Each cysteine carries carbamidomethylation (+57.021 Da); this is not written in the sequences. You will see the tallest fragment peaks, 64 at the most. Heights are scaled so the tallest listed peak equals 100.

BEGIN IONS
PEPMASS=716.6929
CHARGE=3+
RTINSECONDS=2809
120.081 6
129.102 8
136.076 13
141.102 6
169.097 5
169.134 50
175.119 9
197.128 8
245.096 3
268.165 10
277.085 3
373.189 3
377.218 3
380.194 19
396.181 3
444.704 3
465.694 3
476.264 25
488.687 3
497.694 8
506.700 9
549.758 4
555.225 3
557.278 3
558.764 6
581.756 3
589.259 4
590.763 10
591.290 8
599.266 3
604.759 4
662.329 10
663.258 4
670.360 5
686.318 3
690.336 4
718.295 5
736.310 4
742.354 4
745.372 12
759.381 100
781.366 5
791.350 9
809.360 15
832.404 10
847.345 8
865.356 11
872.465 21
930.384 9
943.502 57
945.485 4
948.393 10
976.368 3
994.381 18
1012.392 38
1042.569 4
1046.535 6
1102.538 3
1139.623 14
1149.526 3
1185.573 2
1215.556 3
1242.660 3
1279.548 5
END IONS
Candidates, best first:
  AREFMSSPPVTLSPEDSVAK 90%
Intensity explained: 15%
Bonds covered: 6 of 19
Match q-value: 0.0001
Residues whose order the peaks leave open: A1-S7, P9-V10, P14-K20
Labelled peaks: {"809.360": "b7", "745.372": "y7", "832.404": "y8", "791.350": "b7-H2O", "129.102": "y1-H2O", "120.081": "immonium F", "1046.535": "y10", "670.360": "y13++", "781.366": "a7", "945.485": "y9", "1242.660": "y12", "1102.538": "b10", "373.189": "y7++", "396.181": "b7-H2O++", "444.704": "b8-H2O++", "1185.573": "b11-H2O"}
Apparently also in the isolation window: EGYKEEEM[Oxidation]PVALPADGMIR, 3+, precursor 717.67. Ions: y1 175.119, y4 476.264, y5 591.290, y6 662.329, b6 736.310, y7 759.381, b7 865.356, y8 872.465, y9 943.502, b8 1012.392, y10 1042.569, y11 1139.623, b11 1279.548

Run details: Sample details: organism: Metallosphaera javensis; material: whole cells; treatment: none (host monoculture). Protein digestion was performed with trypsin. Measured on Orbitrap Exploris 480 (HCD).